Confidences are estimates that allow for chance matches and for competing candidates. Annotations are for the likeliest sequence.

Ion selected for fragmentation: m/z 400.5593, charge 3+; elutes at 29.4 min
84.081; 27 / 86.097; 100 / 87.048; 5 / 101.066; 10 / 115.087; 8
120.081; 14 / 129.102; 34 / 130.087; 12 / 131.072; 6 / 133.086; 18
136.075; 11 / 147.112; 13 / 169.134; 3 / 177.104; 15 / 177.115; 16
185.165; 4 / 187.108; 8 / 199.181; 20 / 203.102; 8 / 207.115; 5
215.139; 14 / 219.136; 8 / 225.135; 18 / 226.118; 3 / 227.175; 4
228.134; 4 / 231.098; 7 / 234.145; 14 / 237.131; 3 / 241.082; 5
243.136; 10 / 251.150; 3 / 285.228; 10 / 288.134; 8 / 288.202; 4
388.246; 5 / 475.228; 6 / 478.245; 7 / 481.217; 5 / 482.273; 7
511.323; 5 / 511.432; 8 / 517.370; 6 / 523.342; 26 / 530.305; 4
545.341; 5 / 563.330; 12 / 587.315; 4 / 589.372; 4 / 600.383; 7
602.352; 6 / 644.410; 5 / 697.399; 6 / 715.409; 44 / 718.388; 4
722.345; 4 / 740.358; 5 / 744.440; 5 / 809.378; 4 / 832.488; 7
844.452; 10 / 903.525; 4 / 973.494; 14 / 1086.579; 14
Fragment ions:
147.112 y1 +K
234.145 y2 +S
715.409 y6
844.452 y7 +E
973.494 y8 +E
1086.579 y9 +L
227.175 b2 +LL
129.102 y1-H2O
130.087 y1-NH3
697.399 y6-H2O
478.245 y8-H2O^2+
199.181 a2
482.273 internal-EPRV
84.081 K-NH3 immonium
86.097 L/I immonium
Possible sequences: {"LLEEPRVESK": 0.99}
Modified residues: none
Formula: C52H90N14O18
Mass error: +0.3 ppm
Explained intensity: 47%
Bond coverage: 6 of 9
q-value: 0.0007
From protein: CUE domain-containing protein (LOC112278351, A0A7I4D300)
Residues: 635-644
Neutral mass: 1198.656 Da
Stretches of unproven order: P5-E8

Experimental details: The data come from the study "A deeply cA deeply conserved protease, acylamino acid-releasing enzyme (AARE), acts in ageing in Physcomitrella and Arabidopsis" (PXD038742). Sample details: organism: Physcomitrella patens. Digestion was done with trypsin. Spectra from Q Exactive.